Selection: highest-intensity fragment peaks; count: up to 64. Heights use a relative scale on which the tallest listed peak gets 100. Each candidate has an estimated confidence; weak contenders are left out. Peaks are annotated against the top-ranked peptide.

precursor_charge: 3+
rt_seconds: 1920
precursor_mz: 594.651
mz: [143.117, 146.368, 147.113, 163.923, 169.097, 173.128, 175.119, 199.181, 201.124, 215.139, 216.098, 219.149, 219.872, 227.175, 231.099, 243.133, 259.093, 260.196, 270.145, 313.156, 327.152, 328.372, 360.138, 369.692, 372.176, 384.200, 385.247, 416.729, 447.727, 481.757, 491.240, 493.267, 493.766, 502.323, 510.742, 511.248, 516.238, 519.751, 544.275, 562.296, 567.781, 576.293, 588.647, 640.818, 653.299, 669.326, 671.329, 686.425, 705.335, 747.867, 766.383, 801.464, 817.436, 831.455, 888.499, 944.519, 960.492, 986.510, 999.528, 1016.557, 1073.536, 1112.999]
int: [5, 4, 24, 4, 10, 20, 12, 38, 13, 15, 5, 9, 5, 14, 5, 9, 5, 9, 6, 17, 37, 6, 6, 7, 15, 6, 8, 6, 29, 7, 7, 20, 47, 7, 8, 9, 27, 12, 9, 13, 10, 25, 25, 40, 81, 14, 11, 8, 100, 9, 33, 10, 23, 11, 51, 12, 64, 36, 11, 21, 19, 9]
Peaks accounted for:
y1	147.113
internal LI-CO	199.181
internal LE-CO	215.139
internal QS	216.098
internal LI	227.175
internal TE	231.099
internal LE	243.133
internal EE	259.093
y2	260.196
b5 2+	327.152
internal LEE	372.176
b7 2+	447.727
b8 2+	491.240
y4	502.323
b9-H2O 2+	510.742
b9-H2O 2+ iso1	511.248
b4	516.238
b9 2+	519.751
b10-NH3 2+	567.781
b10 2+	576.293
precursor-H2O 3+	588.647
b11 2+	640.818
b5	653.299
b12 2+	705.335
b6	766.383
y7	801.464
y8	888.499
y9-NH3	999.528
y9	1016.557
Candidate peptides:
#1 ERTEHIQSGLEELIK (prob. 98%)
Mods: none
Calculated mass: 1780.9319 Da
Intensity explained: 60%
Bonds covered: 11 of 14
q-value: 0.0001
Stretches of unproven order: E1-E4

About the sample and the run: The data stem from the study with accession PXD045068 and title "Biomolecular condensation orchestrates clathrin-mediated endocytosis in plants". The specimen is from Arabidopsis thaliana. Recorded for this sample: strain: PSB-D; material: cell suspension culture. Digestion protease: trypsin. The instrument was Q Exactive.